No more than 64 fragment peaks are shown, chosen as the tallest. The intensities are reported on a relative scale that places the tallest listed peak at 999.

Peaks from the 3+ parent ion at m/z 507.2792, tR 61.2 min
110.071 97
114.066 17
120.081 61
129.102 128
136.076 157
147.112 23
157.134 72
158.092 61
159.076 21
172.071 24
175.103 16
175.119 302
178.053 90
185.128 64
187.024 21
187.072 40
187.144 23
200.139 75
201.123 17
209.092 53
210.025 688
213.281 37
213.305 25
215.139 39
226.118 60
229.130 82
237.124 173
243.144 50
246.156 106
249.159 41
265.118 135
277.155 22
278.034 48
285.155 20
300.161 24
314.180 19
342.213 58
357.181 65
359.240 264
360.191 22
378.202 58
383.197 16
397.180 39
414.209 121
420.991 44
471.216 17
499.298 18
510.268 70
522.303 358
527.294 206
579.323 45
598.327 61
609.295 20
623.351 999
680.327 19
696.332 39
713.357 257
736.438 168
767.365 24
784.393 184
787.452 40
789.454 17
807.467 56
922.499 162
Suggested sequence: NKGNLADAITYIAR
Probability correct: 99%
Precursor error: +0.2 ppm
Explained intensity: 74%
Cleavages seen: 11 of 13
Taxon: Dreissena polymorpha
Observed mass: 1518.816 Da
Fragment matches: imm. Y = 136.076; internal LA-28 = 157.134; y1-17 = 158.092; internal AD-28 = 159.076; internal GN = 172.071; y1 = 175.119; internal LA = 185.128; internal AD = 187.072; internal IT-28 = 187.144; internal IT = 215.139; b2-17 = 226.118; y2-17 = 229.130; internal TY-28 = 237.124; b2 = 243.144; y2 = 246.156; internal YI-28 = 249.159; internal TY = 265.118; internal YI = 277.155; internal GNL = 285.155; y3-17 = 342.213; b7^2+ = 357.181; y3 = 359.240; internal ITY-18 = 360.191; internal ITY = 378.202; b4-17 = 397.180; b4 = 414.209; a5 = 499.298; b5-17 = 510.268; y4 = 522.303; b5 = 527.294; b6 = 598.327; y5 = 623.351; b7-17 = 696.332; b7 = 713.357; y6 = 736.438; b8-17 = 767.365; b8 = 784.393; y7-18 = 789.454; y7 = 807.467; y8 = 922.499

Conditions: The biological source of the sample is Dreissena polymorpha. Proteins were proteolysed with trypsin. Which instrument? Q Exactive HF.